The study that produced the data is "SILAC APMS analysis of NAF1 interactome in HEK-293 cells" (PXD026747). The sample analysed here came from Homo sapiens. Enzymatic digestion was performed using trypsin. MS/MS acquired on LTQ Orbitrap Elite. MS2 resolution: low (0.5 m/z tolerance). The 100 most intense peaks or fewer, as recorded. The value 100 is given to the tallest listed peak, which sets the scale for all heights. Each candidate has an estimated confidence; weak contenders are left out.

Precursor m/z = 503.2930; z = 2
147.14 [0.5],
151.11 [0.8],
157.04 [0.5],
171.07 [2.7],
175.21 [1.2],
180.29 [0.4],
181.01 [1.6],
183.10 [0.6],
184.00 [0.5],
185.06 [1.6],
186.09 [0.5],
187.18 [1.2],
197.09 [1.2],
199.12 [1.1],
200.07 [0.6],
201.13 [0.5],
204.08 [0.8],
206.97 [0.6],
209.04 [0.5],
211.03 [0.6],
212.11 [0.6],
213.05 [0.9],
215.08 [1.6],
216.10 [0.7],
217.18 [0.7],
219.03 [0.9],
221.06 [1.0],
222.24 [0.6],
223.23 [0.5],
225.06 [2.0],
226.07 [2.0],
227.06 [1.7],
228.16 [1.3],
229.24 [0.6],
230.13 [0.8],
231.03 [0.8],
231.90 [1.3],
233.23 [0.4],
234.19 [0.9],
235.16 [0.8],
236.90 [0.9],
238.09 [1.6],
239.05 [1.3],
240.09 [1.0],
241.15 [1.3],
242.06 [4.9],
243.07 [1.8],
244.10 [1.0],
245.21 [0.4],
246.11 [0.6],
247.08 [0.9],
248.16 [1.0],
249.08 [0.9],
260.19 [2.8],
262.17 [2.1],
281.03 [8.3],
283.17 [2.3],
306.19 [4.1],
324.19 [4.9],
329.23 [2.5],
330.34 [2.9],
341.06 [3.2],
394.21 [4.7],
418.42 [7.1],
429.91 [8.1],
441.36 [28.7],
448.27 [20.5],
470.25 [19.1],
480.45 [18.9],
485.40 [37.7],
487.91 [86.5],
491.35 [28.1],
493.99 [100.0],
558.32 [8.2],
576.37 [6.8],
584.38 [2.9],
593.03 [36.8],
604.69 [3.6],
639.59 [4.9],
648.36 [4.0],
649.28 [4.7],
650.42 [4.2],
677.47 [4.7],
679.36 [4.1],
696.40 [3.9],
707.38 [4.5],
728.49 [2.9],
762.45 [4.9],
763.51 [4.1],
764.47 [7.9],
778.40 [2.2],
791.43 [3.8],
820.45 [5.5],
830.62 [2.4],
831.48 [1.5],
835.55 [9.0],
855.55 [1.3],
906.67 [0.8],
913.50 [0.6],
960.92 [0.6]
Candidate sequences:
- VAASTQPLGR[+6.0201] (0.99)
PTMs: a heavy SILAC label on R10 | Chemical formula: C36[13C]6H74N14O14 | Mass error: +0.4 ppm | Share of listed intensity explained: 30% | Precursor neutral mass: 1004.571 Da | Order not fixed by the main ion series: V1-A2, P7-R10
Fragment assignments:
mz,ion
448.27,y4
576.37,y5
677.47,y6
764.47,y7
835.55,y8
418.42,y8^2
171.07,b2
242.06,b3
329.23,b4
558.32,b6
493.99,parent-H2O^2